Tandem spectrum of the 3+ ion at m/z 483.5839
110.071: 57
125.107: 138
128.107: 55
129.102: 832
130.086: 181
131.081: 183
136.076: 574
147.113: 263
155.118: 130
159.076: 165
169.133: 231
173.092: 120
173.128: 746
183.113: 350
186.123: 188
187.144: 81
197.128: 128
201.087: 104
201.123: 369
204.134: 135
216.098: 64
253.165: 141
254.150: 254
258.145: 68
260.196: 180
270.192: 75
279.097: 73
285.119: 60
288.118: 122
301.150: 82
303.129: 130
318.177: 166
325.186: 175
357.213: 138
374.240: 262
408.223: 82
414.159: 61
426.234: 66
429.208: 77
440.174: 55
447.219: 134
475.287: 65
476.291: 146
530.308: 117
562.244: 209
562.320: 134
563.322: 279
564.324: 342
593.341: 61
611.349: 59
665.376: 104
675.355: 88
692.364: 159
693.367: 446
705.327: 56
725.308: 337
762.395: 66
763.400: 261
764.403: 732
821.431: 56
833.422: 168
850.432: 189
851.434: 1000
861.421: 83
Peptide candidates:
#1 GKPVQTLYDENGK (99%)
Formula: C63H101N17O22; Theoretical neutral mass: 1447.7307 Da; Share of listed intensity explained: 31%; Bond coverage: 8 of 12; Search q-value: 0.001; Precursor neutral mass: 1447.730 Da
Fragment assignments:
* 129.102 = y1-H2O
* 136.076 = immonium Y
* 183.113 = b4-NH3²⁺
* 725.308 = y6
* 147.113 = y1
* 562.244 = y5
* 186.123 = b2
* 130.086 = y1-NH3
* 325.186 = internal PVQ
* 318.177 = y3
* 204.134 = y2
* 447.219 = y4
* 301.150 = y3-NH3
* 429.208 = y4-H2O
* 426.234 = internal PVQT
* 593.341 = b6-H2O
* 611.349 = b6

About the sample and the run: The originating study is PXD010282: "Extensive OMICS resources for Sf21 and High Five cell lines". The study's record names Spodoptera frugiperda and Trichoplusia ni. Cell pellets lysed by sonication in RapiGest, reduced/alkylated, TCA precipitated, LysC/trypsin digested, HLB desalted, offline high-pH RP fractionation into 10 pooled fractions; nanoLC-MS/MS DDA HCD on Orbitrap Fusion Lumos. Recorded for this sample: strain: Sf21; material: cells; extract: tryptic peptides, high pH reversed-phase prefractionated; method: MaxQuant Andromeda peak list, HCD FTMS. Proteolytic enzyme: trypsin. Charge deconvolution was applied to those fragments whose charge was readable.